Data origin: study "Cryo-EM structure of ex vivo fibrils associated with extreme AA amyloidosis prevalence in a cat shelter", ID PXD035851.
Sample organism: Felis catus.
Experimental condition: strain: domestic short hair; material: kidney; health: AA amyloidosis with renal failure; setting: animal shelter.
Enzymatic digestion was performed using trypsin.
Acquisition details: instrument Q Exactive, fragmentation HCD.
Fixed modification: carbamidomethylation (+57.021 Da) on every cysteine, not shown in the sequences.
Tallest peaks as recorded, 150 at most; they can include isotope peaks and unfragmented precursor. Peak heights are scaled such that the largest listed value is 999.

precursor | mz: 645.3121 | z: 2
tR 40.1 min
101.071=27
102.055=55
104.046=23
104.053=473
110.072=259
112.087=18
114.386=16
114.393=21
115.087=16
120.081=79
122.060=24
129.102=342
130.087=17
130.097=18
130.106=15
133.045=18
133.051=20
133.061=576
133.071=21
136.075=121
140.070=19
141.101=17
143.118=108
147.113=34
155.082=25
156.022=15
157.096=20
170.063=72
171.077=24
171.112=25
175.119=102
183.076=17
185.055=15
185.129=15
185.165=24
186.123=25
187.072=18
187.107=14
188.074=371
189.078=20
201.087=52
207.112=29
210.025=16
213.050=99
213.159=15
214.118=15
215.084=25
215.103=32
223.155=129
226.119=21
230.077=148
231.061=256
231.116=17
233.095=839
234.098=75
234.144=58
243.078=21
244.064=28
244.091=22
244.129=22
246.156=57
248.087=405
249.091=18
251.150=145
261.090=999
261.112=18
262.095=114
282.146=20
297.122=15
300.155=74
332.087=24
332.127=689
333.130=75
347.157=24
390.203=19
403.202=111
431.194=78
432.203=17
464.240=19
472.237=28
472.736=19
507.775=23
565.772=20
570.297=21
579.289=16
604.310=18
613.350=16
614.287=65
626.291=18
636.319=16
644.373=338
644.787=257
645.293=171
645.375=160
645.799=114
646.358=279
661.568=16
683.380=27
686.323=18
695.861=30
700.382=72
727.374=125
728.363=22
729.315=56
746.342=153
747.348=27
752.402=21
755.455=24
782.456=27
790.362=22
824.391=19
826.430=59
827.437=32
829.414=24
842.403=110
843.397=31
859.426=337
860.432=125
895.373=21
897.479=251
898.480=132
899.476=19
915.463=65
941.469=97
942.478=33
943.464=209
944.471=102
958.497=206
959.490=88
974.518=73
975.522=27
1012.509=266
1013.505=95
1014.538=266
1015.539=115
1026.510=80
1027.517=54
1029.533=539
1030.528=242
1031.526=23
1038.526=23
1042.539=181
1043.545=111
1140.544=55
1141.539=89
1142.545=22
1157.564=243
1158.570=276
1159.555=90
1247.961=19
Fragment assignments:
- 102.06: imm(E)
- 104.05: imm(M)
- 112.09: imm(R-17)
- 133.06: y_1
- 143.12: internal AV-28
- 171.11: internal AV
- 183.08: internal EA-18
- 185.17: internal VL-28
- 186.12: internal NV-28
- 187.11: internal VD-28
- 201.09: internal EA
- 213.16: internal VL
- 214.12: internal NV
- 215.10: internal VD
- 230.08: y_2-18
- 231.06: y_2-17
- 233.10: a_2
- 234.10: a_2 isotope
- 243.08: b_2-18
- 244.09: internal EN
- 248.09: y_2
- 249.09: y_2 isotope
- 261.09: b_2
- 262.10: b_2 isotope
- 282.15: internal EAV-18
- 300.16: internal EAV
- 332.13: b_3
- 333.13: b_3 isotope
- 347.16: y_3
- 403.20: a_4
- 431.19: b_4
- 472.24: b_8(2+)
- 472.74: b_8(2+) isotope
- 579.29: b_10(2+)
- 700.38: b_6
- 729.32: y_6-17
- 746.34: y_6
- 747.35: y_6 isotope
- 829.41: b_7
- 842.40: y_7-17
- 859.43: y_7
- 860.43: y_7 isotope
- 941.47: y_8-17
- 942.48: y_8-17 isotope
- 943.46: b_8
- 944.47: b_8 isotope
- 958.50: y_8
- 1012.51: y_9-17
- 1013.51: y_9-17 isotope
- 1014.54: a_9
- 1015.54: a_9 isotope
- 1029.53: y_9
- 1030.53: y_9 isotope
- 1031.53: y_9 2nd isotope
- 1042.54: b_9
- 1043.55: b_9 isotope
- 1140.54: b_10-17
- 1141.54: y_10-17
- 1142.55: y_10-17 isotope
- 1157.56: b_10
- 1158.57: y_10
Match: MEAVLRENVDN (secure, 99%)
Monoisotopic mass: 1288.6082 Da; Precursor error: +1.2 ppm; Backbone bonds with an ion: 10 of 10; From protein: Apolipoprotein A-IV (APOA4, M3W955); Residues: 164-174; Cleavage: one end was not made by the enzyme